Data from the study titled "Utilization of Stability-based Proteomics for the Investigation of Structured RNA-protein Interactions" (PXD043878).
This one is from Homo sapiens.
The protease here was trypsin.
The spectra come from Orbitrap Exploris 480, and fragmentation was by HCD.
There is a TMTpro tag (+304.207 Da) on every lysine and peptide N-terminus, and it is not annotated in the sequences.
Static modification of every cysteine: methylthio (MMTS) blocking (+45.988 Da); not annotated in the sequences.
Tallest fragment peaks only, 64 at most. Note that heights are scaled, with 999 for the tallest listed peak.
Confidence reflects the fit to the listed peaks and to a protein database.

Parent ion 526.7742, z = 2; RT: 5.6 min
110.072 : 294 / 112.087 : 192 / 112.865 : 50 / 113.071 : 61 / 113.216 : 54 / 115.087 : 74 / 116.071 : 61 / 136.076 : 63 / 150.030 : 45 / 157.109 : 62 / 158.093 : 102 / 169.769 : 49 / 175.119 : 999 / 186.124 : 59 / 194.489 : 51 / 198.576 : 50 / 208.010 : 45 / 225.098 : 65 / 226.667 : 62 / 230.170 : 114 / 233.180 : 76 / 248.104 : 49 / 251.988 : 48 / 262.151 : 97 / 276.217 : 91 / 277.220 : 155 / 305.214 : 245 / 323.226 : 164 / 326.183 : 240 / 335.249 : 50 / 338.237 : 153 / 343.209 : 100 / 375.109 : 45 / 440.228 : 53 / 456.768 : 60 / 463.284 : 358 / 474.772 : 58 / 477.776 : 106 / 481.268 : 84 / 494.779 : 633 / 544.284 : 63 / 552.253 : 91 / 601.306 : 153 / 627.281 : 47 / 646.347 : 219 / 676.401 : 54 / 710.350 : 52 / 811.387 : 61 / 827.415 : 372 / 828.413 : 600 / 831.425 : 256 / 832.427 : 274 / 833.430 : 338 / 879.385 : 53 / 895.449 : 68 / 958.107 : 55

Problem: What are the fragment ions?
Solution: 175.119 [y1+ +R] | 343.209 [y3+ +PA] | 544.284 [y5+ +SN] | 601.306 [y6+ +G] | 710.350 [b4+] | 157.109 [y1-H2O+] | 158.093 [y1-NH3+] | 326.183 [y3-NH3+] | 440.228 [y4-NH3+] | 646.347 [b4-CH4SO+] | 494.779 [precursor-CH4SO++] | 112.087 [imm(R-NH3)] | 305.214 [tag ion]

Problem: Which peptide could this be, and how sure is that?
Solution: M[Oxidation]GSNPAR
Confidence: almost certain, 98%

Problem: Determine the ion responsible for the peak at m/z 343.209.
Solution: m/z 343.209 corresponds to y3+, i.e. the last 3 residues (PAR), charge 1+.